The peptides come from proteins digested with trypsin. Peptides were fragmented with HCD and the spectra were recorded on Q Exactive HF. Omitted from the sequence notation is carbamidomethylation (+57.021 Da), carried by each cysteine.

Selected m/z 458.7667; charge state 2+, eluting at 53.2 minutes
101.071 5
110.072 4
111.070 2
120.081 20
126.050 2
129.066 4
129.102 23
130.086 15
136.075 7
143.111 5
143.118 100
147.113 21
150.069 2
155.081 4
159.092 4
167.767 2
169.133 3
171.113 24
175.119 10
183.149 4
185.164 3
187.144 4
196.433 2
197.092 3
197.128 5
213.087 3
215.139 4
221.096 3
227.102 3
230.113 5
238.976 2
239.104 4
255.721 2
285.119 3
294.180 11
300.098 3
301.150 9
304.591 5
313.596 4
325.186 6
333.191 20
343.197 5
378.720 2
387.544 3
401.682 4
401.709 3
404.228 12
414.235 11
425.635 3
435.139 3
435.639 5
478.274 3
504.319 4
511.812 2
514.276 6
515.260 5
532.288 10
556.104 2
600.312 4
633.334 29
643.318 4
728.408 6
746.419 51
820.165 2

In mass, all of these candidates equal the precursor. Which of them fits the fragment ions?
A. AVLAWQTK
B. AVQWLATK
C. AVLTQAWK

C; AVLTQAWK. Matching the b and y ions to the spectrum gives 4 for A, 3 for B and 7 for C.

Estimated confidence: confident, 99%
What each peak is: 101.07 [imm(Q)]; 129.10 [y1-H2O]; 130.09 [y1-NH3]; 143.12 [a2]; 147.11 [y1]; 159.09 [imm(W)]; 171.11 [b2]; 187.14 [internal LT-CO]; 197.13 [internal LT-H2O]; 215.14 [internal LT]; 230.11 [internal TQ]; 301.15 [internal TQA]; 325.19 [internal LTQ-H2O]; 333.19 [y2]; 343.20 [internal LTQ]; 404.23 [y3]; 414.24 [internal LTQA]; 514.28 [y4-H2O]; 515.26 [y4-NH3]; 532.29 [y4]; 633.33 [y5]; 728.41 [y6-H2O]; 746.42 [y6]